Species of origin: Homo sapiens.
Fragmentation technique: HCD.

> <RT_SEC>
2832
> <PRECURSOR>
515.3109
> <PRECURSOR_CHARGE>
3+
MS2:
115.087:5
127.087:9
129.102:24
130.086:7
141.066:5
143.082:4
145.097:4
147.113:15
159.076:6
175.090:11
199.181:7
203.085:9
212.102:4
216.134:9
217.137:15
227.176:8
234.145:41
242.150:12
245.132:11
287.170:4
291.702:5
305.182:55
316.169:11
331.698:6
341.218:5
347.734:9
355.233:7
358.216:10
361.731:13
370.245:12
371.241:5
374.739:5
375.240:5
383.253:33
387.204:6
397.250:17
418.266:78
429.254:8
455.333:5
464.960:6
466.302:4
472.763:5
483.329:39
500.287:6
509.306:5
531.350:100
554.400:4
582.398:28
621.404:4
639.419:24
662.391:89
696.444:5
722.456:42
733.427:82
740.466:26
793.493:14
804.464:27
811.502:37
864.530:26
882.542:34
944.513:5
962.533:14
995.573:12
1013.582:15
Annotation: 147.113 [y1+ +K], 234.145 [y2+ +S], 305.182 [y3+ +A], 418.266 [y4+ +L], 531.350 [y5+ +L], 662.391 [y6+ +M], 331.698 [y6++], 733.427 [y7+ +A], 804.464 [y8+ +A], 962.533 [y10+ +GT], 370.245 [b3+ +KLQ], 483.329 [b4+ +L], 582.398 [b5+ +V], 291.702 [b5++], 639.419 [b6+ +G], 740.466 [b7+ +T], 811.502 [b8+ +A], 882.542 [b9+ +A], 1013.582 [b10+ +M], 129.102 [y1-H2O+], 130.086 [y1-NH3+], 216.134 [y2-H2O+], 287.170 [y3-H2O+], 358.216 [y7-H2O++], 472.763 [y10-H2O++], 466.302 [b4-NH3+], 621.404 [b6-H2O+], 722.456 [b7-H2O+], 361.731 [b7-H2O++], 793.493 [b8-H2O+], 397.250 [b8-H2O++], 864.530 [b9-H2O+], 995.573 [b10-H2O+], 455.333 [a4+], 554.400 [a5+], 509.306 [parent-H2O+++], 115.087 [int(AA-CO)], 141.066 [int(GT-H2O)], 143.082 [int(AA)], 159.076 [int(GT)], 175.090 [int(AM-CO)], 199.181 [int(LL-CO)], 203.085 [int(AM)], 217.137 [int(ML-CO)], 227.176 [int(LL)], 242.150 [int(LQ)], 245.132 [int(ML)], 316.169 [int(AML)], 341.218 [int(QLV)], 355.233 [int(LQL)], 387.204 [int(AAML)], 429.254 [int(AMLL)]
First choice: KLQLVGTAAMLLASK [99%]
Mods: none | Formula: C69H126N18O19S | Calculated mass: 1542.9167 Da | Precursor mass error: -3.8 ppm | Explained intensity: 92% | Residues whose order the peaks leave open: K1-Q3